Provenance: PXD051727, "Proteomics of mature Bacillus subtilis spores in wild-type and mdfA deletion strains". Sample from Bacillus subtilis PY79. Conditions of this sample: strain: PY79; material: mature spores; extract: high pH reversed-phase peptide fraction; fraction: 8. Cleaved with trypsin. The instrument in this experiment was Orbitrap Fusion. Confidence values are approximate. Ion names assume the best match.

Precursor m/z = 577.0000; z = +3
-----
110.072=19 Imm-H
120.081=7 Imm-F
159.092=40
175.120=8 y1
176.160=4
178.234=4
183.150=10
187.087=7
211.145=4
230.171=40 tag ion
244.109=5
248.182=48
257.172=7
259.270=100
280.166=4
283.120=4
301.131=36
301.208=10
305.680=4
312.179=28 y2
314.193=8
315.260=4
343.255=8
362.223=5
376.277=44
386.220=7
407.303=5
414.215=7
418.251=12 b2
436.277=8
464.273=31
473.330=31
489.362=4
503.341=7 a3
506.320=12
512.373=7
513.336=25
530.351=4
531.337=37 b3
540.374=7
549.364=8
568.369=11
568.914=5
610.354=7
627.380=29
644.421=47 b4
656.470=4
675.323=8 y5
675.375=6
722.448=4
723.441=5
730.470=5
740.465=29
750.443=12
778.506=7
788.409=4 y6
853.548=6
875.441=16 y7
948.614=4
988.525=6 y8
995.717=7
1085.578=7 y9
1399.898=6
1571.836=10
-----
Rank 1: (tmt)-STILPLSLTFDHR
How sure: very strong, 99%
Not ruled out: none close
Mods: a TMT 6/10/11-plex tag on the N-terminus | Formula: C76[13C]4H130N19[15N]O22 | Bonds covered: 9 of 12 | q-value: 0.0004 | Order taken from the database: S1-T2, T9-D11